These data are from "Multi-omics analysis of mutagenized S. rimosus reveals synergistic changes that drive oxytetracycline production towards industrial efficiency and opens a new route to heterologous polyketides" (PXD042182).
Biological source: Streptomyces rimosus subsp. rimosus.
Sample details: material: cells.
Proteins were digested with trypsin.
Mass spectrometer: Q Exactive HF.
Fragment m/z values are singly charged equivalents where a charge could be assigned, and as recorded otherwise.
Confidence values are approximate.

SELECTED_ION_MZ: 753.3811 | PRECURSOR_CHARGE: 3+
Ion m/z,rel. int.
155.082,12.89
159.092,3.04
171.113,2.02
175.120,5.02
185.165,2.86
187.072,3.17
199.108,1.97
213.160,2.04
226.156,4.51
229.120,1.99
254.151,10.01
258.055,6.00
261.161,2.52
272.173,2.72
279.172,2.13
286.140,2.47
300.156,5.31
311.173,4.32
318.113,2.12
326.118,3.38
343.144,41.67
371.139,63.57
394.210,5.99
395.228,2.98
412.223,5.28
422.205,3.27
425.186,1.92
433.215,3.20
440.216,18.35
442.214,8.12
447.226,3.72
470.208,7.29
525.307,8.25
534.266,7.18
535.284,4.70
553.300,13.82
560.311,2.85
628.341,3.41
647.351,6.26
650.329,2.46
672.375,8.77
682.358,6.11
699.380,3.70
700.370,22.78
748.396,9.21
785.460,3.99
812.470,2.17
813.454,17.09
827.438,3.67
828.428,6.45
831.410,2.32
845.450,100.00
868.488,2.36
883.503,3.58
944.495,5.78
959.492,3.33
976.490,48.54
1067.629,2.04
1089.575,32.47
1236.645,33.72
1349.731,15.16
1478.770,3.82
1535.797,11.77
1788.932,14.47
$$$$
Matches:
- C[+57.0215]N[-17.0265]LVPGVGELFIMPTLTNSGR	75%
- other	25%
Matched peaks:
155.08 internal-PG
171.11 internal-PT-28
175.12 y1
185.17 internal-LV-28
187.07 internal-GE
199.11 internal-PT
213.16 internal-LV
254.15 internal-VPG
258.06 b2
261.16 internal-LF
286.14 internal-VGE
300.16 internal-GEL
311.17 internal-PGVG
343.14 a3
371.14 b3
433.22 y4
440.22 internal-PGVGE
442.21 a4
447.23 internal-GELF
470.21 b4
534.27 y5
553.30 internal-PGVGEL
647.35 y6
748.40 y7
827.44 y8-18
828.43 y8-17
845.45 y8
976.49 y9
1089.58 y10
1236.65 y11
1349.73 y12
1478.77 y13
1535.80 y14
1788.93 y17